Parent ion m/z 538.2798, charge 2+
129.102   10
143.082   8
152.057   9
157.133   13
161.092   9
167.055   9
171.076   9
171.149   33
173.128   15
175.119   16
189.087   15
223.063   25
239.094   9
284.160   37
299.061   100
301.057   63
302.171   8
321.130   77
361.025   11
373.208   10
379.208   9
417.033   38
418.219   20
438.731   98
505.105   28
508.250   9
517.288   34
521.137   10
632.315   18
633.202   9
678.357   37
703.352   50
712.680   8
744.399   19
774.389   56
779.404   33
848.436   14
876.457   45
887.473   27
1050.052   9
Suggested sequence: STLAADVGWR
Reliability: high, 99%
Matched intensity: 29%
Backbone bonds with an ion: 7 of 9
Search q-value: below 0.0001
Protein match: SAM domain-containing protein (CHLRE_16g687966v5, A0A2K3CW66)
Location: 605-614
Protein's organism: Chlamydomonas reinhardtii
Order not fixed by the main ion series: S1-T2, G8-W9
Explained peaks:
mz,ion
175.119,y1
418.219,y3
517.288,y4
632.315,y5
703.352,y6
774.389,y7
887.473,y8
189.087,b2
302.171,b3
373.208,b4
171.076,b2-H2O
284.160,b3-H2O
161.092,a2

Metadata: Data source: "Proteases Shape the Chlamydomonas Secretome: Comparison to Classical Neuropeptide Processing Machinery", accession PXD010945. The sample analysed here came from Chlamydomonas reinhardtii. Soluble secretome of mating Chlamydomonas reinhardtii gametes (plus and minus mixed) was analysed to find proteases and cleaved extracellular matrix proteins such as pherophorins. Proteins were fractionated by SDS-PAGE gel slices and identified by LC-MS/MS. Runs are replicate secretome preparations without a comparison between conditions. The sample: material: soluble secretome of mating gametes; extract: SDS-PAGE gel slice, tryptic digest. The proteins were cleaved with trypsin. Mass spectrometer used: Orbitrap Fusion.